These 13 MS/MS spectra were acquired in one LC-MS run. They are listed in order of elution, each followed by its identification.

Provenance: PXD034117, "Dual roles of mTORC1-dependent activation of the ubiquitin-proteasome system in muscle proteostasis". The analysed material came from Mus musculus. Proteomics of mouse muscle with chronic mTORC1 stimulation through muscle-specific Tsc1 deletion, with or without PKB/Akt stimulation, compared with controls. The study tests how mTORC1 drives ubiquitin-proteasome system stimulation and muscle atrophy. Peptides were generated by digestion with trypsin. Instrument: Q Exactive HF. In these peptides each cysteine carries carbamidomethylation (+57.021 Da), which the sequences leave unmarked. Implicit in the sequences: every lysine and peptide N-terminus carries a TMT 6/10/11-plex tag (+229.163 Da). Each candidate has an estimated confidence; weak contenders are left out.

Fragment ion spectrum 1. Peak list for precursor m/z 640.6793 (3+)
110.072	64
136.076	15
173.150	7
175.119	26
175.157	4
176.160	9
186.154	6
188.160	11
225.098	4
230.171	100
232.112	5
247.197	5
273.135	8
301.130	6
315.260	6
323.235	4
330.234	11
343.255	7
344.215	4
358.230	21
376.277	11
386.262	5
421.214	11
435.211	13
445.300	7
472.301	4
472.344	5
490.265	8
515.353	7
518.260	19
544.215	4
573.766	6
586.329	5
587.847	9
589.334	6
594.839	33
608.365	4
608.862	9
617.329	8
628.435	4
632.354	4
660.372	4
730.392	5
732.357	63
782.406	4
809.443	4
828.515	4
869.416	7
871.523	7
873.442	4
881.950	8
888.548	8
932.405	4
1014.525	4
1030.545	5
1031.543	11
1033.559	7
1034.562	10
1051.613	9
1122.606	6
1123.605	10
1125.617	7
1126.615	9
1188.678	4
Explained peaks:
m/z 175.12: y(1)
m/z 323.24: y(3) 2+
m/z 888.55: y(5)
m/z 1051.61: y(6)
m/z 1188.68: y(7)
m/z 594.84: y(7) 2+
m/z 358.23: b(1)
m/z 518.26: b(2)
m/z 617.33: b(3)
m/z 732.36: b(4)
m/z 869.42: b(5)
m/z 435.21: b(5) 2+
m/z 573.77: b(7) 2+
m/z 515.35: y(2)-NH3
m/z 628.44: y(3)-NH3
m/z 871.52: y(5)-NH3
m/z 586.33: y(7)-NH3 2+
m/z 330.23: a(1)
m/z 490.27: a(2)
m/z 589.33: a(3)
m/z 273.14: int(HY-CO)
m/z 301.13: int(HY)
m/z 544.22: int(HYNE)
m/z 110.07: Imm-H
m/z 136.08: Imm-Y
m/z 230.17: cleaved tag
Leading candidate: QCVDHYNEIKR - 99%
Mods: only the fixed ones; Neutral mass: 1919.016 Da; Order not fixed by the main ion series: I9-K10

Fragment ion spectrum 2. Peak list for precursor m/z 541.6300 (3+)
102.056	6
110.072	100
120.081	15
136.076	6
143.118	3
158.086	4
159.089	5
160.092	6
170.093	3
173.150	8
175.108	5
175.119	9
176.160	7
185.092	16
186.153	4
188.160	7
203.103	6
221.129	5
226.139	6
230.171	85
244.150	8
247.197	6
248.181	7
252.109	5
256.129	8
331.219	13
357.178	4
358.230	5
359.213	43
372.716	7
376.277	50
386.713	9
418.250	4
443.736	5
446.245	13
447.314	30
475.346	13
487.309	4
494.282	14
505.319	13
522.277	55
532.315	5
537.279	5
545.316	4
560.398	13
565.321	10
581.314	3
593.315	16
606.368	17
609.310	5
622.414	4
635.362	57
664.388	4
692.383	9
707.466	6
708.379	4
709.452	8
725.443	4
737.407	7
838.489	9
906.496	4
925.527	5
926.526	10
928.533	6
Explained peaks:
m/z 376.28: y(1)
m/z 505.32: y(2)
m/z 606.37: y(3)
m/z 737.41: y(4)
m/z 359.21: b(1)
m/z 522.28: b(2)
m/z 635.36: b(3)
m/z 386.71: b(4) 2+
m/z 443.74: b(5) 2+
m/z 487.31: y(2)-H2O
m/z 331.22: a(1)
m/z 494.28: a(2)
m/z 252.11: int(HN)
m/z 102.06: Imm-E
m/z 110.07: Imm-H
m/z 136.08: Imm-Y
m/z 230.17: cleaved tag
Leading candidate: EYLHNMTEK - 99%
Mods: only the fixed ones; Neutral mass: 1621.868 Da; Order not fixed by the main ion series: none

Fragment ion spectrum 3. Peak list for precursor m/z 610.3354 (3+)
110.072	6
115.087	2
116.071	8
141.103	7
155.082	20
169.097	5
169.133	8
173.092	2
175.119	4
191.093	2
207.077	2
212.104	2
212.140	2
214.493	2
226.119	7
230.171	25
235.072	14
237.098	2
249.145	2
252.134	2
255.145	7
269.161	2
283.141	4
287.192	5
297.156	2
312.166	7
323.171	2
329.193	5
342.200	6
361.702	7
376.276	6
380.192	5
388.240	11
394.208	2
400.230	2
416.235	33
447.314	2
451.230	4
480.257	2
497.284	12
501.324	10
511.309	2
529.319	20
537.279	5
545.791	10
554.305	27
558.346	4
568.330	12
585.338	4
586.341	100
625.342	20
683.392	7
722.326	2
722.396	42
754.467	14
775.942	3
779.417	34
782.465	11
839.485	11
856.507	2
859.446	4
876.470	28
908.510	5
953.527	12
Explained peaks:
m/z 175.12: y(1)
m/z 329.19: y(3)
m/z 400.23: y(4)
m/z 497.28: y(5)
m/z 249.15: y(5) 2+
m/z 554.31: y(6)
m/z 625.34: y(7)
m/z 722.40: y(8)
m/z 361.70: y(8) 2+
m/z 779.42: y(9)
m/z 876.47: y(10)
m/z 287.19: b(1)
m/z 416.24: b(2)
m/z 529.32: b(3)
m/z 586.34: b(4)
m/z 683.39: b(5)
m/z 782.47: b(6)
m/z 839.49: b(7)
m/z 953.53: b(8)
m/z 255.15: y(2)-NH3
m/z 312.17: y(3)-NH3
m/z 480.26: y(5)-NH3
m/z 537.28: y(6)-NH3
m/z 859.45: y(10)-NH3
m/z 511.31: b(3)-H2O
m/z 568.33: b(4)-H2O
m/z 388.24: a(2)
m/z 501.32: a(3)
m/z 558.35: a(4)
m/z 754.47: a(6)
m/z 141.10: int(PA-CO)
m/z 155.08: int(GP)
m/z 169.10: int(PA)
m/z 212.10: int(NP)
m/z 226.12: int(GPA)
m/z 252.13: int(PGP)
m/z 283.14: int(GPAG)
m/z 297.16: int(AGPA)
m/z 323.17: int(PGPA)
m/z 380.19: int(PGPAG)
m/z 394.21: int(PAGPA)
m/z 451.23: int(PAGPAG)
m/z 230.17: cleaved tag
Leading candidate: GELGPVGNPGPAGPAGPR - 99%
Mods: only the fixed ones; Neutral mass: 1827.984 Da; Order not fixed by the main ion series: G16-P17

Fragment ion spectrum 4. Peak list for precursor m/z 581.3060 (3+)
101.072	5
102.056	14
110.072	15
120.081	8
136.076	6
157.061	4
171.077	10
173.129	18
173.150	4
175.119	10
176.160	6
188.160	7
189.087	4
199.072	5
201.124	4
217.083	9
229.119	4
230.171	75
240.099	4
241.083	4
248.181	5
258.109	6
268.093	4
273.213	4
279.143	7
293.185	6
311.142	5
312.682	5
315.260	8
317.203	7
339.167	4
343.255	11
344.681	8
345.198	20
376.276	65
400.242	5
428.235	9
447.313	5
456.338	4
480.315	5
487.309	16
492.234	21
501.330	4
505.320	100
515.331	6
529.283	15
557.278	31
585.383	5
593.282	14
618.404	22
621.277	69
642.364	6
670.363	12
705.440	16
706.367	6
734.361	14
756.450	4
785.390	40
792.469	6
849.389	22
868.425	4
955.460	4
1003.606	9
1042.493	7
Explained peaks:
m/z 376.28: y(1)
m/z 505.32: y(2)
m/z 618.40: y(3)
m/z 705.44: y(4)
m/z 792.47: y(5)
m/z 345.20: b(1)
m/z 492.23: b(2)
m/z 621.28: b(3)
m/z 734.36: b(4)
m/z 849.39: b(5)
m/z 487.31: y(2)-H2O
m/z 428.24: b(2)-CH4SO
m/z 557.28: b(3)-CH4SO
m/z 670.36: b(4)-CH4SO
m/z 785.39: b(5)-CH4SO
m/z 317.20: a(1)
m/z 593.28: a(3)
m/z 706.37: a(4)
m/z 171.08: int(TS-H2O)
m/z 173.13: int(SI-CO)
m/z 189.09: int(TS)
m/z 199.07: int(DT-H2O)
m/z 201.12: int(SI)
m/z 217.08: int(DT)
m/z 229.12: int(LD)
m/z 102.06: Imm-E
m/z 230.17: cleaved tag
Leading candidate: DM(+15.99)ELDTSSIEK - 99%
Mods: oxidation on M2; Neutral mass: 1740.896 Da; Order not fixed by the main ion series: none

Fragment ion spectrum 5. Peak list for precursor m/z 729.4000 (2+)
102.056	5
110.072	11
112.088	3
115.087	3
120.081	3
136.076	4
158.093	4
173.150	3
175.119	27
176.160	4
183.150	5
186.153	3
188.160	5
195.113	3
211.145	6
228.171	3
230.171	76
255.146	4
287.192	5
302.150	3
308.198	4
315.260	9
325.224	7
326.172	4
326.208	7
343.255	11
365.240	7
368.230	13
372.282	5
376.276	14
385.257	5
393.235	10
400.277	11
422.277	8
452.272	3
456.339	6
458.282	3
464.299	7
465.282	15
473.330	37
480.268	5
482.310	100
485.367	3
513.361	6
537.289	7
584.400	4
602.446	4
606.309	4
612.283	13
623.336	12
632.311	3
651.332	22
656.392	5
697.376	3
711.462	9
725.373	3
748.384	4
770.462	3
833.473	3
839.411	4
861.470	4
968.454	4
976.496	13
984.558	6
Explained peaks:
m/z 175.12: y(1)
m/z 385.26: y(3)
m/z 482.31: y(4)
m/z 393.24: b(1)
m/z 480.27: b(2)
m/z 537.29: b(3)
m/z 651.33: b(4)
m/z 748.38: b(5)
m/z 861.47: b(6)
m/z 976.50: b(7)
m/z 158.09: y(1)-NH3
m/z 368.23: y(3)-NH3
m/z 464.30: y(4)-H2O
m/z 465.28: y(4)-NH3
m/z 365.24: a(1)
m/z 452.27: a(2)
m/z 623.34: a(4)
m/z 833.47: a(6)
m/z 308.20: int(PPL)
m/z 326.17: int(PLD)
m/z 112.09: Imm-R-NH3
m/z 136.08: Imm-Y
m/z 230.17: cleaved tag
Leading candidate: YSGNPLDPPLR - 90%
Mods: only the fixed ones; Neutral mass: 1456.785 Da; Order not fixed by the main ion series: P9-L10

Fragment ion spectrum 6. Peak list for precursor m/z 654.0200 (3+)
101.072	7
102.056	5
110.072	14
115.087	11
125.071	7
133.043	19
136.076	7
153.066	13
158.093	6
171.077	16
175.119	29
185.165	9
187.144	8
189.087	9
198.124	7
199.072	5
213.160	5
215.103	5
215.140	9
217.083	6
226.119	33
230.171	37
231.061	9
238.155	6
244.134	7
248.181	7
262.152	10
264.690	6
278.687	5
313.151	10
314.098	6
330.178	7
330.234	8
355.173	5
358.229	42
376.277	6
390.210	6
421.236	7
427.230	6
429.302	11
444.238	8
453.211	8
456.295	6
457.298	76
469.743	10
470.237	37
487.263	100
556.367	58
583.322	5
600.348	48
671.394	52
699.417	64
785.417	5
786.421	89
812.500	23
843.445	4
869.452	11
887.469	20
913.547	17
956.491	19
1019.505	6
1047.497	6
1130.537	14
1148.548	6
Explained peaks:
m/z 175.12: y(1)
m/z 262.15: y(2)
m/z 390.21: y(3)
m/z 487.26: y(4)
m/z 244.13: y(4) 2+
m/z 600.35: y(5)
m/z 699.42: y(6)
m/z 812.50: y(7)
m/z 913.55: y(8)
m/z 358.23: b(1)
m/z 457.30: b(2)
m/z 556.37: b(3)
m/z 671.39: b(4)
m/z 786.42: b(5)
m/z 887.47: b(6)
m/z 1047.50: b(7)
m/z 1148.55: b(8)
m/z 158.09: y(1)-NH3
m/z 470.24: y(4)-NH3
m/z 583.32: y(5)-NH3
m/z 869.45: b(6)-H2O
m/z 1130.54: b(8)-H2O
m/z 330.23: a(1)
m/z 429.30: a(2)
m/z 1019.51: a(7)
m/z 185.17: int(LV-CO)
m/z 187.14: int(TL-CO)
m/z 189.09: int(DT-CO)
m/z 198.12: int(PQ-CO)
m/z 199.07: int(DT-H2O)
m/z 213.16: int(LV)
m/z 215.10: int(VD)
m/z 215.14: int(TL)
m/z 217.08: int(DT)
m/z 226.12: int(PQ)
m/z 231.06: int(DD)
m/z 313.15: int(PQS)
m/z 101.07: Imm-Q
m/z 133.04: Imm-C(cam)
m/z 230.17: cleaved tag
Leading candidate: QVVDDTCTLVIPQSR - 99%
Mods: only the fixed ones; Neutral mass: 1959.038 Da; Order not fixed by the main ion series: none

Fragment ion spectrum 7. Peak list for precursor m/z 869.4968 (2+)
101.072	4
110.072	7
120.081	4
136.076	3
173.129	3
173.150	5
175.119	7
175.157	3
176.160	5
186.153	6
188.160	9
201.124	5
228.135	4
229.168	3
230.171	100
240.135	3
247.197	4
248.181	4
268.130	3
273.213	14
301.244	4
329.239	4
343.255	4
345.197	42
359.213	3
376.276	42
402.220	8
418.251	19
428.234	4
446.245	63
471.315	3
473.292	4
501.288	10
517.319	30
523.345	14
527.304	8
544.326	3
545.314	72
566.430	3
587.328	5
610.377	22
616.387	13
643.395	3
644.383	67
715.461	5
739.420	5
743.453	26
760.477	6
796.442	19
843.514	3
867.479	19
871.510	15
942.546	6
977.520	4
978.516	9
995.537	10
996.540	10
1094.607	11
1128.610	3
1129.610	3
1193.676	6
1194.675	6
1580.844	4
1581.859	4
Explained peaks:
m/z 376.28: y(1)
m/z 523.35: y(2)
m/z 610.38: y(3)
m/z 739.42: y(4)
m/z 796.44: y(5)
m/z 867.48: y(6)
m/z 995.54: y(7)
m/z 1094.61: y(8)
m/z 1193.68: y(9)
m/z 345.20: b(1)
m/z 446.25: b(2)
m/z 545.31: b(3)
m/z 644.38: b(4)
m/z 743.45: b(5)
m/z 871.51: b(6)
m/z 942.55: b(7)
m/z 1128.61: b(9)
m/z 977.52: y(7)-H2O
m/z 978.52: y(7)-NH3
m/z 428.23: b(2)-H2O
m/z 527.30: b(3)-H2O
m/z 418.25: a(2)
m/z 517.32: a(3)
m/z 616.39: a(4)
m/z 715.46: a(5)
m/z 843.51: a(6)
m/z 173.13: int(TV-CO)
m/z 201.12: int(TV)
m/z 228.14: int(VQ)
m/z 101.07: Imm-Q
m/z 120.08: Imm-F
m/z 230.17: cleaved tag
m/z 996.54: y(7) iso1
m/z 1129.61: b(9) iso1
m/z 1194.68: y(9) iso1
Leading candidate: DTVVVQAGESFK - 99%
Mods: only the fixed ones; Neutral mass: 1736.979 Da; Order not fixed by the main ion series: none

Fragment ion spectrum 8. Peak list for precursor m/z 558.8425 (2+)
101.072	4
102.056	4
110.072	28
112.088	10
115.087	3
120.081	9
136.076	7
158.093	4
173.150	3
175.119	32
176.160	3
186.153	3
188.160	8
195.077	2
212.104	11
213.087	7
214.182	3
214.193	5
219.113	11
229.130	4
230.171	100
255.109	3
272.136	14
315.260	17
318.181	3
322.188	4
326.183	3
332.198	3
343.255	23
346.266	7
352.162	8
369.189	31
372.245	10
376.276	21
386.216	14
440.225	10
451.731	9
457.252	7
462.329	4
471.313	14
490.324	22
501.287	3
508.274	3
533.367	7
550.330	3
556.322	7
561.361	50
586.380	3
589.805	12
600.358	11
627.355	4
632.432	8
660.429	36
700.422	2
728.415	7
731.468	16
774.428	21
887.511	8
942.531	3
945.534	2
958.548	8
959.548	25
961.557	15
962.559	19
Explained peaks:
m/z 175.12: y(1)
m/z 386.22: y(3)
m/z 457.25: y(4)
m/z 229.13: y(4) 2+
m/z 556.32: y(5)
m/z 627.36: y(6)
m/z 774.43: y(7)
m/z 343.26: b(1)
m/z 490.32: b(2)
m/z 561.36: b(3)
m/z 660.43: b(4)
m/z 731.47: b(5)
m/z 158.09: y(1)-NH3
m/z 272.14: y(2)-NH3
m/z 369.19: y(3)-NH3
m/z 440.23: y(4)-NH3
m/z 315.26: a(1)
m/z 462.33: a(2)
m/z 533.37: a(3)
m/z 632.43: a(4)
m/z 550.33: precursor-NH3 2+
m/z 212.10: int(PN)
m/z 219.11: int(FA)
m/z 318.18: int(FAV)
m/z 112.09: Imm-R-NH3
m/z 120.08: Imm-F
m/z 230.17: cleaved tag
Leading candidate: LFAVAPNR - 99%
Mods: only the fixed ones; Neutral mass: 1115.670 Da; Order not fixed by the main ion series: P6-N7

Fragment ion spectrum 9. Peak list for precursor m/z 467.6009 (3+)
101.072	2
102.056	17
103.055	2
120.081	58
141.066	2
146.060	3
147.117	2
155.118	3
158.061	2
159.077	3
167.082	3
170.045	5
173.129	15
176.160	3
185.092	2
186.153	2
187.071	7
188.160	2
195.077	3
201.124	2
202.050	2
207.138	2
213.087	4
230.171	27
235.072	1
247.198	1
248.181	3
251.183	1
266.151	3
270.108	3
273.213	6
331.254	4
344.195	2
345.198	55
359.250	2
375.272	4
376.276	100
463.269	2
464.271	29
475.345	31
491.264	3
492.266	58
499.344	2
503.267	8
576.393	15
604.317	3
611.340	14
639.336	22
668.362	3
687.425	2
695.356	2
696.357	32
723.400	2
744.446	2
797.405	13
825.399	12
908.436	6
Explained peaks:
m/z 376.28: y(1)
m/z 475.35: y(2)
m/z 576.39: y(3)
m/z 345.20: b(1)
m/z 492.27: b(2)
m/z 639.34: b(3)
m/z 696.36: b(4)
m/z 825.40: b(5)
m/z 359.25: y(1)-NH3
m/z 687.43: y(4)-H2O
m/z 744.45: y(5)-H2O
m/z 908.44: b(6)-H2O
m/z 464.27: a(2)
m/z 611.34: a(3)
m/z 668.36: a(4)
m/z 797.41: a(5)
m/z 159.08: int(GE-CO)
m/z 173.13: int(TV-CO)
m/z 187.07: int(GE)
m/z 201.12: int(TV)
m/z 102.06: Imm-E
m/z 120.08: Imm-F
m/z 230.17: cleaved tag
Leading candidate: DFFGETVK - 99%
Mods: only the fixed ones; Neutral mass: 1399.781 Da; Order not fixed by the main ion series: none

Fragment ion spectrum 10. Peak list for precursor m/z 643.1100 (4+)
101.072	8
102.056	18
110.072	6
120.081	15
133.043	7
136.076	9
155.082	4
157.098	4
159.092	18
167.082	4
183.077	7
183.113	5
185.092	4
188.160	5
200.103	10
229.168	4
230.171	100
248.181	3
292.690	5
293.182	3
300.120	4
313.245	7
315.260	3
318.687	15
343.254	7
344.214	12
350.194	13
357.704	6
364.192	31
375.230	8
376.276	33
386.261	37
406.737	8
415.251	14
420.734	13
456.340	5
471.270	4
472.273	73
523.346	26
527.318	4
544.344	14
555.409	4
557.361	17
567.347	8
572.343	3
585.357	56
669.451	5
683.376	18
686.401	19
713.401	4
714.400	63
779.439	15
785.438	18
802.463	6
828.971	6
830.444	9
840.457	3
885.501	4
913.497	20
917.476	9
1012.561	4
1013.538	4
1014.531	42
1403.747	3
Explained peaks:
m/z 376.28: y(1)
m/z 523.35: y(2)
m/z 683.38: y(3)
m/z 830.44: y(4)
m/z 917.48: y(5)
m/z 1014.53: y(6)
m/z 686.40: y(7) 2+
m/z 779.44: y(8) 2+
m/z 828.97: y(9) 2+
m/z 344.21: b(1)
m/z 415.25: b(2)
m/z 472.27: b(3)
m/z 585.36: b(4)
m/z 714.40: b(5)
m/z 785.44: b(6)
m/z 913.50: b(7)
m/z 1012.56: b(8)
m/z 567.35: b(4)-H2O
m/z 557.36: a(4)
m/z 885.50: a(7)
m/z 157.10: int(PS-CO)
m/z 167.08: int(PS-H2O)
m/z 185.09: int(PS)
m/z 200.10: int(AQ)
m/z 544.34: int(WK)
m/z 101.07: Imm-Q
m/z 102.06: Imm-E
m/z 120.08: Imm-F
m/z 133.04: Imm-C(cam)
m/z 159.09: Imm-W
m/z 230.17: cleaved tag
Leading candidate: NAGIEAQVWKPSFCFK - 90%
Mods: only the fixed ones; Neutral mass: 2568.411 Da; Order not fixed by the main ion series: none

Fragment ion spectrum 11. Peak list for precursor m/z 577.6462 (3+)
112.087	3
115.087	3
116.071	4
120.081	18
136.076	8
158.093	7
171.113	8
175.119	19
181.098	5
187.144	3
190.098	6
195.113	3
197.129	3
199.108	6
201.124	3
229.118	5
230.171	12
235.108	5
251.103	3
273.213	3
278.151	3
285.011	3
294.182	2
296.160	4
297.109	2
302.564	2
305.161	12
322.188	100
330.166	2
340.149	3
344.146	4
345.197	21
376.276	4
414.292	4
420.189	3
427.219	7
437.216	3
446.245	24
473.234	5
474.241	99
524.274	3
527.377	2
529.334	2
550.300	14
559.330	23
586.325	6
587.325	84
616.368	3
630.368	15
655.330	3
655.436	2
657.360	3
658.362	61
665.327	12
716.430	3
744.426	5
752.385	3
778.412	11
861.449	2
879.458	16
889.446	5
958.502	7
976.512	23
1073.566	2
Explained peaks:
m/z 175.12: y(1)
m/z 322.19: y(2)
m/z 437.22: y(3)
m/z 550.30: y(4)
m/z 665.33: y(5)
m/z 778.41: y(6)
m/z 879.46: y(7)
m/z 976.51: y(8)
m/z 1073.57: y(9)
m/z 345.20: b(1)
m/z 474.24: b(2)
m/z 587.33: b(3)
m/z 658.36: b(4)
m/z 158.09: y(1)-NH3
m/z 305.16: y(2)-NH3
m/z 420.19: y(3)-NH3
m/z 861.45: y(7)-H2O
m/z 958.50: y(8)-H2O
m/z 446.25: a(2)
m/z 559.33: a(3)
m/z 630.37: a(4)
m/z 171.11: int(PT-CO)
m/z 181.10: int(PT-H2O)
m/z 195.11: int(PP)
m/z 199.11: int(PT)
m/z 201.12: int(LD-CO)
m/z 229.12: int(LD)
m/z 278.15: int(PPT-H2O)
m/z 296.16: int(PPT)
m/z 330.17: int(TLD)
m/z 344.15: int(DLD)
m/z 427.22: int(PTLD)
m/z 524.27: int(PPTLD)
m/z 655.33: int(PTLDLD)
m/z 112.09: Imm-R-NH3
m/z 120.08: Imm-F
m/z 230.17: cleaved tag
Leading candidate: DELAPPTLDLDFR - 99%
Mods: only the fixed ones; Neutral mass: 1729.917 Da; Order not fixed by the main ion series: none

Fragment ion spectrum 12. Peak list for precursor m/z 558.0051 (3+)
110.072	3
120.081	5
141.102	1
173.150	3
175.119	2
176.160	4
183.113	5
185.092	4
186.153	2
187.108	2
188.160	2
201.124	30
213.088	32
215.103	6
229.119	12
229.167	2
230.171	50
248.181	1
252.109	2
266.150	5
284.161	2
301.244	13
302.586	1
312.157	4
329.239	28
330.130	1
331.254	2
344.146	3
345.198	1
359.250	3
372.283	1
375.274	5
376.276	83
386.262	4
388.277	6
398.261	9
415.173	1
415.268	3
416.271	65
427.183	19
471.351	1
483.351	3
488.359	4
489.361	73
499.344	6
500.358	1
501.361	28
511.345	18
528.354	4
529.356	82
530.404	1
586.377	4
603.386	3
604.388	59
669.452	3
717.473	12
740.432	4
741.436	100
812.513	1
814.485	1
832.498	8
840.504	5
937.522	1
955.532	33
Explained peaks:
m/z 376.28: y(1)
m/z 489.36: y(2)
m/z 604.39: y(3)
m/z 717.47: y(4)
m/z 832.50: y(5)
m/z 329.24: b(1)
m/z 416.27: b(2)
m/z 529.36: b(3)
m/z 741.44: b(5)
m/z 840.50: b(6)
m/z 955.53: b(7)
m/z 359.25: y(1)-NH3
m/z 471.35: y(2)-H2O
m/z 586.38: y(3)-H2O
m/z 814.49: y(5)-H2O
m/z 398.26: b(2)-H2O
m/z 511.35: b(3)-H2O
m/z 937.52: b(7)-H2O
m/z 301.24: a(1)
m/z 388.28: a(2)
m/z 501.36: a(3)
m/z 812.51: a(6)
m/z 183.11: int(SL-H2O)
m/z 185.09: int(PD-CO)
m/z 187.11: int(DV-CO)
m/z 201.12: int(SL)
m/z 213.09: int(PD)
m/z 215.10: int(DV)
m/z 229.12: int(DL)
m/z 312.16: int(PDV)
m/z 330.13: int(DVD)
m/z 344.15: int(DLD)
m/z 427.18: int(PDVD)
m/z 230.17: cleaved tag
Leading candidate: VSLPDVDLDLK - 99%
Mods: only the fixed ones; Neutral mass: 1670.993 Da; Order not fixed by the main ion series: P4-D5

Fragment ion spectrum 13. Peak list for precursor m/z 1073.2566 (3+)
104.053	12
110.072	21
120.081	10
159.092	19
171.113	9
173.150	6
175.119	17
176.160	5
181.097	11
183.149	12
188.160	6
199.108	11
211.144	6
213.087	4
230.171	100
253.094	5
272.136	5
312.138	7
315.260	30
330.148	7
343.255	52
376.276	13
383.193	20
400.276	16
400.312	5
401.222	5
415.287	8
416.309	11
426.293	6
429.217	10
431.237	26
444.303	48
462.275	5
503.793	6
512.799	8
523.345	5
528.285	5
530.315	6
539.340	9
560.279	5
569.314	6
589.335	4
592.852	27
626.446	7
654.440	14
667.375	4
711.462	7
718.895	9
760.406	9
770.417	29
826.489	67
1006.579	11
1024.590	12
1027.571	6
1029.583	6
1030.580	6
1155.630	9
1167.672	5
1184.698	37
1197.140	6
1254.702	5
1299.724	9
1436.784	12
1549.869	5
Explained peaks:
m/z 175.12: y(1)
m/z 431.24: y(4)
m/z 560.28: y(5)
m/z 770.42: y(7)
m/z 1184.70: y(9)
m/z 592.85: y(9) 2+
m/z 1299.72: y(10)
m/z 1436.78: y(11)
m/z 718.90: y(11) 2+
m/z 1549.87: y(12)
m/z 343.26: b(1)
m/z 444.30: b(2)
m/z 654.44: b(4)
m/z 711.46: b(5)
m/z 826.49: b(6)
m/z 1024.59: b(8)
m/z 1155.63: b(9)
m/z 1254.70: b(10)
m/z 272.14: y(2)-NH3
m/z 1167.67: y(9)-NH3
m/z 426.29: b(2)-H2O
m/z 523.35: b(3)-H2O
m/z 1006.58: b(8)-H2O
m/z 315.26: a(1)
m/z 416.31: a(2)
m/z 626.45: a(4)
m/z 171.11: int(IG)
m/z 181.10: int(TP-H2O)
m/z 183.15: int(PI-CO)
m/z 199.11: int(TP)
m/z 211.14: int(PI)
m/z 213.09: int(DP)
m/z 253.09: int(HD)
m/z 312.14: int(PTM-H2O)
m/z 330.15: int(PTM)
m/z 383.19: int(PIGD)
m/z 415.29: int(GK)
m/z 429.22: int(EWL)
m/z 528.29: int(VEWL)
m/z 530.32: int(DGK)
m/z 667.38: int(HDGK)
m/z 104.05: Imm-M
m/z 110.07: Imm-H
m/z 159.09: Imm-W
m/z 230.17: cleaved tag
Leading candidate: LTPIGDPTMVVEWLHDGKPLEAANR - 99%
Mods: only the fixed ones; Neutral mass: 3216.748 Da; Order not fixed by the main ion series: P3-I4, P7-T8, V11-W13, G17-K18, P19-L20, A22-N24